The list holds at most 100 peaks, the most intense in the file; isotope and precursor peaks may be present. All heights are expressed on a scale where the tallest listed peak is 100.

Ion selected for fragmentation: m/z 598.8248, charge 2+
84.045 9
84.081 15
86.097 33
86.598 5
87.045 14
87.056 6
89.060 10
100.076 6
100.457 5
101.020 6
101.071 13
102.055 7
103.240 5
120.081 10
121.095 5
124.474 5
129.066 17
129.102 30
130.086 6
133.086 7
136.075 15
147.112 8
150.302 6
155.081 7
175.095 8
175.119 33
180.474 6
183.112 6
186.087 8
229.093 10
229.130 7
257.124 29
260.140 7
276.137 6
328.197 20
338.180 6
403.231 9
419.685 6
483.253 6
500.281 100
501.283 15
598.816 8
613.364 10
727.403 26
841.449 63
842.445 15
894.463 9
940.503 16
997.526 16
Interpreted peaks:
- Imm-L/I, 86.097
- Imm-N, 87.056
- a2, 101.071
- b2, 129.066
- y1, 175.119
- internal GAG, 186.087
- internal NN, 229.093
- a4, 229.130
- b4, 257.124
- b5-H2O, 338.180
- y3, 403.231
- y4-NH3, 483.253
- y4, 500.281
- y4 iso1, 501.283
- precursor^2+, 598.816
- y5, 613.364
- y6, 727.403
- y7, 841.449
- y7 iso1, 842.445
- y8, 940.503
- y9, 997.526
Best match: AGAGVNNIPLDR
How sure: 99%
Next best: n/a
PTMs: none | Elemental formula: C50H85N17O17 | Calculated mass: 1195.6309 Da | Mass error: +3.4 ppm | Share of listed intensity explained: 64% | Bonds covered: 9 of 11 | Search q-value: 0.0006 | Precursor neutral mass: 1195.635 Da

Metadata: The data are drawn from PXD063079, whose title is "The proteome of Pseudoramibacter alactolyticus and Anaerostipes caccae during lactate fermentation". The study's record names Anaerostipes caccae and Pseudoramibacter alactolyticus. Sample details: material: cells; time: mid-exponential phase. The proteins had been digested by trypsin. Mass spectrometer: Q Exactive. Fragmentation method: HCD.